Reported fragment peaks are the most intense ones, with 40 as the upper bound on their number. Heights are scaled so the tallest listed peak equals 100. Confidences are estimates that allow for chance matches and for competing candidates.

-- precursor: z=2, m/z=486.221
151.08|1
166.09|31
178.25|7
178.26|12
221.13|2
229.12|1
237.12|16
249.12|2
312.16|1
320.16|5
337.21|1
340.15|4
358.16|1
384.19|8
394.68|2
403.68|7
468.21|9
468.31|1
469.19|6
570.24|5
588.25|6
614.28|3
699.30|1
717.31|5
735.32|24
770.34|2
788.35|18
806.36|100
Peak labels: 166.09 [y(1) +F], 237.12 [y(2) +A], 384.19 [y(3) +F], 614.28 [y(5) +ET], 358.16 [b(3) +EEV], 588.25 [b(5) +ET], 735.32 [b(6) +F], 806.36 [b(7) +A], 340.15 [b(3)-H2O], 469.19 [b(4)-H2O], 570.24 [b(5)-H2O], 717.31 [b(6)-H2O], 788.35 [b(7)-H2O], 221.13 [internal-TF-CO], 229.12 [internal-EV], 249.12 [internal-TF], 320.16 [internal-TFA]
Candidate: EEVETFAF, 99%
Share of listed intensity explained: 84%; Cleavages seen: 4 of 7; Order not fixed by the main ion series: E1-V3, E4-T5

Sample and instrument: The specimen is from Homo sapiens. Sample details: material: brain tumor tissue; clinical group: medulloblastoma; extract: HLA class I immunoprecipitation (W6/32). Which protease was used? None; the peptides were measured undigested. For these measurements the instrument was Orbitrap Fusion Lumos and fragmentation was done by CID.